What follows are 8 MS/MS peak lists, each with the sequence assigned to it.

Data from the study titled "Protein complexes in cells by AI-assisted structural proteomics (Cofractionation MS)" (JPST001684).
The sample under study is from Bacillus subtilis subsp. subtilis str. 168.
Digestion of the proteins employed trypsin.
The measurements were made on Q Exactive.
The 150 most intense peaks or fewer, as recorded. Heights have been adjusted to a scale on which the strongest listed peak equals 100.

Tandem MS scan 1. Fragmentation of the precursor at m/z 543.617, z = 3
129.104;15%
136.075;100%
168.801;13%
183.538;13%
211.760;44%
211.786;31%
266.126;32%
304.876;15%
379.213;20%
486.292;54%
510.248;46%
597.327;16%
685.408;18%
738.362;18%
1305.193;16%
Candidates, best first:
  HQLMLDYLEPLEK [90%]
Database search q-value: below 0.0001
Fragment matches: 129.104 = y1-H2O | 136.075 = immonium Y | 266.126 = b2 | 379.213 = b3 | 486.292 = y4 | 510.248 = b4 | 597.327 = y5-H2O | 738.362 = b6

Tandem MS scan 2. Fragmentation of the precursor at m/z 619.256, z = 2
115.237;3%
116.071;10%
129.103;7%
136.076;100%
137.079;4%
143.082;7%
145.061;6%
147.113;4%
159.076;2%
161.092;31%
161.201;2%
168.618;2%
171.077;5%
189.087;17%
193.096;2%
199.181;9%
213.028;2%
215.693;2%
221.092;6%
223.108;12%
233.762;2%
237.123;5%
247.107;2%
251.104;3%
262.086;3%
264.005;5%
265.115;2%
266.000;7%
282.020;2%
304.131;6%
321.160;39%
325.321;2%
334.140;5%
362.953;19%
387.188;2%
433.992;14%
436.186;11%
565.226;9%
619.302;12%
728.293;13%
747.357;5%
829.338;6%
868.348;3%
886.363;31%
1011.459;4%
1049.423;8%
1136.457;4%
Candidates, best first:
  TSYGTYEDC[+71.0371]K [90%]
Fragment matches: 129.103 = y1-H2O | 136.076 = immonium Y | 137.079 = immonium Y M+1 | 147.113 = y1 | 159.076 = internal-GT | 161.092 = a2 | 171.077 = b2-H2O | 189.087 = b2 | 193.096 = internal-YG-CO | 221.092 = internal-YG | 223.108 = internal-SY-CO | 251.104 = internal-SY | 304.131 = y2-NH3 | 321.160 = y2 | 334.140 = b3-H2O | 436.186 = y3 | 565.226 = y4 | 728.293 = y5 | 829.338 = y6 | 868.348 = y7-H2O | 886.363 = y7 | 1049.423 = y8 | 1136.457 = y9

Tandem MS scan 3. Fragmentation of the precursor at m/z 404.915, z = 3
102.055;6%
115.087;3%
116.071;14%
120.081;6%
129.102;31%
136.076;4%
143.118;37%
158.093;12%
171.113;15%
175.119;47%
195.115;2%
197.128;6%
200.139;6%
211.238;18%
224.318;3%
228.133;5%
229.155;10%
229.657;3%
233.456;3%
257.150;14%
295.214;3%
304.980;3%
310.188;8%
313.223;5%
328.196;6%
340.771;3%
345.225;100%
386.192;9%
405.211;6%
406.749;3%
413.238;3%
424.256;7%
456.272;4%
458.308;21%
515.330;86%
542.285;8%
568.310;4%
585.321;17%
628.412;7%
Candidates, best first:
  QLITEIVGLAR [90%]
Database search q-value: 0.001
Fragment matches: 102.055 = immonium E | 158.093 = y1-NH3 | 175.119 = y1 | 515.330 = y5 | 585.321 = b5 | 628.412 = y6

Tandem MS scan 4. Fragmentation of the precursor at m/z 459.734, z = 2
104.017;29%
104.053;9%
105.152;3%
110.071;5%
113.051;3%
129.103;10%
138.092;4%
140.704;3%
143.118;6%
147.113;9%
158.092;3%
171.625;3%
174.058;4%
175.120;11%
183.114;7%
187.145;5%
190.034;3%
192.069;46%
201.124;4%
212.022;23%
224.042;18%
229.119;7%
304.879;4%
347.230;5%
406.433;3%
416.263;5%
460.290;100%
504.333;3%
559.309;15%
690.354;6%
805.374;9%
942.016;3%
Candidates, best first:
  LDMPDSLK [98%]
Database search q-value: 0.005
Fragment matches: 104.053 = immonium M | 129.103 = y1-H2O | 147.113 = y1 | 201.124 = a2 | 229.119 = b2 | 347.230 = y3 | 559.309 = y5 | 690.354 = y6 | 805.374 = y7

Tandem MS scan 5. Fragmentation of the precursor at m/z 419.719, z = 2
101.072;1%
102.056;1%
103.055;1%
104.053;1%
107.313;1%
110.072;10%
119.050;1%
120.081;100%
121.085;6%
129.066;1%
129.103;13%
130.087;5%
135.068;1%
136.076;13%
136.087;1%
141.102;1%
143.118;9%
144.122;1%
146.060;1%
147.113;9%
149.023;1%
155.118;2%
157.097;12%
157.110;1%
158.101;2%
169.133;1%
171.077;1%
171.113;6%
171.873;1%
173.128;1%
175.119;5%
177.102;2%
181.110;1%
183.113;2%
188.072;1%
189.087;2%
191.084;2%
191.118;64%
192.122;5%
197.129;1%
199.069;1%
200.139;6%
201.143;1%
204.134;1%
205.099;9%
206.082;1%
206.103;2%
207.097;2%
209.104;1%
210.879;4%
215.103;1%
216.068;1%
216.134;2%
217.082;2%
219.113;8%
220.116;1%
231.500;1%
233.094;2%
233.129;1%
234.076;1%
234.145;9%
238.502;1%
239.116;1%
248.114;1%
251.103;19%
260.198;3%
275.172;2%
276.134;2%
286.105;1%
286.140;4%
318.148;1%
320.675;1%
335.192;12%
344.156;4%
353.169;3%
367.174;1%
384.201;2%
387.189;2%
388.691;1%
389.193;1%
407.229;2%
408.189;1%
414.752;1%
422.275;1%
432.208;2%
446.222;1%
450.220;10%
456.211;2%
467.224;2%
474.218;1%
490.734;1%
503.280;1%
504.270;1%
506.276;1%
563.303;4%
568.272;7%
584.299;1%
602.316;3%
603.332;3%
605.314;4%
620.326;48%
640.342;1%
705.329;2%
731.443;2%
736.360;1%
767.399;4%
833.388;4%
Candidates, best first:
  AFGIDTSK [99%]
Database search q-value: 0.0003
Fragment matches: 120.081 = immonium F | 121.085 = immonium F M+1 | 129.103 = y1-H2O | 130.087 = y1-NH3 | 143.118 = internal-GI-CO | 144.122 = internal-GI-CO M+1 | 147.113 = y1 | 171.077 = internal-TS-H2O | 171.113 = internal-GI | 177.102 = internal-FG-CO | 189.087 = internal-TS | 191.118 = a2 | 192.122 = a2 M+1 | 199.069 = internal-DT-H2O | 205.099 = internal-FG | 206.103 = internal-FG M+1 | 216.134 = y2-H2O | 217.082 = internal-DT | 219.113 = b2 | 220.116 = b2 M+1 | 234.145 = y2 | 276.134 = b3 | 286.140 = internal-GID | 335.192 = y3 | 384.201 = y7^2 | 387.189 = internal-GIDT | 432.208 = y4-H2O | 450.220 = y4 | 563.303 = y5 | 602.316 = y6-H2O | 620.326 = y6 | 767.399 = y7

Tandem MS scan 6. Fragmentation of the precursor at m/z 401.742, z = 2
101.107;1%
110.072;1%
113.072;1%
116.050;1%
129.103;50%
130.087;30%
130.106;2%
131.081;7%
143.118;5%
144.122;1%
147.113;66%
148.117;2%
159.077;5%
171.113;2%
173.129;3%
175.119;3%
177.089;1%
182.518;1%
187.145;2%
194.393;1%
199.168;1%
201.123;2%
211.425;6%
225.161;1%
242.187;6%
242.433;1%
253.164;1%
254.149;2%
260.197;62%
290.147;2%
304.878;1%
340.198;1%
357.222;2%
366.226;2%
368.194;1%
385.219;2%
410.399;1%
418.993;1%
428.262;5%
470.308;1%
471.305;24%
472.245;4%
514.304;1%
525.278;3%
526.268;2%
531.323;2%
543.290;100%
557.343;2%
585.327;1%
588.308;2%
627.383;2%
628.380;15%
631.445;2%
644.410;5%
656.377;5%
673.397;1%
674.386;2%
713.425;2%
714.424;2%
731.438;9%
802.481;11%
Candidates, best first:
  ASLRDIK [99%]
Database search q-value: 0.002
Fragment matches: 101.107 = immonium K | 129.103 = y1-H2O | 130.087 = y1-NH3 | 130.106 = y1-H2O M+1 | 131.081 = a2 | 147.113 = y1 | 148.117 = y1 M+1 | 159.077 = b2 | 173.129 = internal-SL-CO | 201.123 = internal-SL | 242.187 = y2-H2O | 254.149 = b3-H2O | 260.197 = y2 | 357.222 = y6-H2O^2 | 366.226 = y6^2 | 385.219 = internal-LRD | 428.262 = b4 | 514.304 = y4-NH3 | 525.278 = b5-H2O | 526.268 = b5-NH3 | 531.323 = y4 | 543.290 = b5 | 627.383 = y5-NH3 | 628.380 = a6 | 644.410 = y5 | 656.377 = b6 | 713.425 = y6-H2O | 731.438 = y6 | 802.481 = p

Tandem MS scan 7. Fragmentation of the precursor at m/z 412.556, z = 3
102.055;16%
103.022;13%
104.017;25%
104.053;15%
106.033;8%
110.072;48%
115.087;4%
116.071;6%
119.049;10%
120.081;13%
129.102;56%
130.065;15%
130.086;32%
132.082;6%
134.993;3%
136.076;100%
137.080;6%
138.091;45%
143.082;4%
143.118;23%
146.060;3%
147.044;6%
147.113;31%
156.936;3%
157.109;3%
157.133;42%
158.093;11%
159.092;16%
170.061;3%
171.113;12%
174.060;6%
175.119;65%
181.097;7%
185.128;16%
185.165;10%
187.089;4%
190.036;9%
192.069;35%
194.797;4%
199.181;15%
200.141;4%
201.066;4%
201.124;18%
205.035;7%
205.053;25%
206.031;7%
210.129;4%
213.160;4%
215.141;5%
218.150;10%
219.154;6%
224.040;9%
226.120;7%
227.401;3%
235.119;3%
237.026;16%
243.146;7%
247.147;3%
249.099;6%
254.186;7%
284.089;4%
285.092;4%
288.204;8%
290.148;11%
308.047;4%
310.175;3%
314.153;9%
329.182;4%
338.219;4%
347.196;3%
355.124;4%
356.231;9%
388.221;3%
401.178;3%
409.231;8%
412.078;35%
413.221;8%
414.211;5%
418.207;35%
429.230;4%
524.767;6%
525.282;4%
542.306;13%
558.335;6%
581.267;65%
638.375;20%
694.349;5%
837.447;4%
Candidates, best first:
  KNIWIYQDR [99%]
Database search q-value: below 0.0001
Fragment matches: 136.076 = immonium Y | 137.080 = immonium Y M+1 | 157.109 = y1-H2O | 158.093 = y1-NH3 | 159.092 = immonium W | 175.119 = y1 | 226.120 = b2-NH3 | 243.146 = b2 | 290.148 = y2 | 338.219 = b3-H2O | 356.231 = b3 | 401.178 = y3-NH3 | 418.207 = y3 | 525.282 = b4-NH3 | 542.306 = b4 | 581.267 = y4 | 638.375 = b5-NH3 | 694.349 = y5

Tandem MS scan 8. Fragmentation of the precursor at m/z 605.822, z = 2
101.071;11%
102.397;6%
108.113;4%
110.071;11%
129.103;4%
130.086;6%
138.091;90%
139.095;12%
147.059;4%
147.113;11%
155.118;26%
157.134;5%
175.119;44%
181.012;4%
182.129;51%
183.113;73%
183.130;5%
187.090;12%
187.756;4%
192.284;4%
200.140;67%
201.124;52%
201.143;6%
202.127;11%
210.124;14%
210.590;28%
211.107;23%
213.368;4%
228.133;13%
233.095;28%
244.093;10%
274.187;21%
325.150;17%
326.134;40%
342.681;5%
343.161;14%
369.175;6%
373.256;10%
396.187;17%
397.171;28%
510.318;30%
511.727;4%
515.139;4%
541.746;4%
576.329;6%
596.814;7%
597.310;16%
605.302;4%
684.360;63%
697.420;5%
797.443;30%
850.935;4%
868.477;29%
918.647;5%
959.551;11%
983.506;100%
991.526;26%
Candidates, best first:
  QVDAIC[+71.0371]HVVR [90%]
Fragment matches: 101.071 = a1 | 110.071 = immonium H | 175.119 = y1 | 200.140 = a2 | 201.143 = a2 M+1 | 210.124 = b2-H2O | 211.107 = b2-NH3 | 228.133 = b2 | 274.187 = y2 | 325.150 = b3-H2O | 326.134 = b3-NH3 | 342.681 = y5^2 | 343.161 = b3 | 373.256 = y3 | 396.187 = b4-H2O | 397.171 = b4-NH3 | 510.318 = y4 | 596.814 = p-H2O^2 | 597.310 = p-NH3^2 | 684.360 = y5 | 797.443 = y6 | 868.477 = y7 | 983.506 = y8